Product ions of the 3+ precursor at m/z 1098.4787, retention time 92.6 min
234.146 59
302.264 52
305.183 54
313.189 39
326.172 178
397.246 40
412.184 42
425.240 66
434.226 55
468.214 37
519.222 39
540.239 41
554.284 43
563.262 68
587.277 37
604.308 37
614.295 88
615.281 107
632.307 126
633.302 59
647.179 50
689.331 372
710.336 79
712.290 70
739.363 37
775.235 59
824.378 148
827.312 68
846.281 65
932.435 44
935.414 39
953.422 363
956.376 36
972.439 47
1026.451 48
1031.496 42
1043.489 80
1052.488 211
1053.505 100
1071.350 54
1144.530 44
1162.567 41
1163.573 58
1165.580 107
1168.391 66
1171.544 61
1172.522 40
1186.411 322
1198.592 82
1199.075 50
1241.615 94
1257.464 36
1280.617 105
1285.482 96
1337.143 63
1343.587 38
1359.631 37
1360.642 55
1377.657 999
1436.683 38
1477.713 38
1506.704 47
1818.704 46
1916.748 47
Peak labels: y12 1377.657 | y12 2+ 689.331 | y8 953.422 | y9 1052.488 | int PDL 326.172 | y7 824.378 | b6 632.307 | y10 1165.580 | b6-NH3 615.281 | y11 1280.617 | b6-H2O 614.295 | b11 1043.489 | y6 710.336 | y5 563.262 | int VPDL 425.240 | b13 1171.544 | y2 234.146 | y12-NH3 1360.642 | y4 434.226 | y3 305.183 | b11-NH3 1026.451 | b10 972.439 | b20 1916.748 | int PDLVE 554.284 | int PGGEA 412.184 | y8-H2O 935.414 | b15 1343.587 | a6 604.308 | y12-H2O 1359.631 | b5-NH3 468.214
Best hit: EIAGNFPGGEAGAGDDEDDVPDLVENFEEASK
Reliability: very high
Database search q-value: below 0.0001
Source protein: Nascent polypeptide-associated complex subunit beta (Esi_0063_0123, D7G5C4)
Order taken from the database: E1-F6, P7-E10, G12-A13, G14-D15, D16-V20, S31-K32

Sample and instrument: This sample is of Ectocarpus siliculosus origin. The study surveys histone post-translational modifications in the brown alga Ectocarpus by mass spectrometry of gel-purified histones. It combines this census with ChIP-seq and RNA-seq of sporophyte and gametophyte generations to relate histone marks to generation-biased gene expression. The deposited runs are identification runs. Sample conditions: strain: Ec32; material: histones from isolated nuclei; extract: acid-extracted histones, SDS-PAGE gel band, protease digest. Peptides were generated by digestion with trypsin. Mass spectrometer Q Exactive HF-X, fragmentation HCD.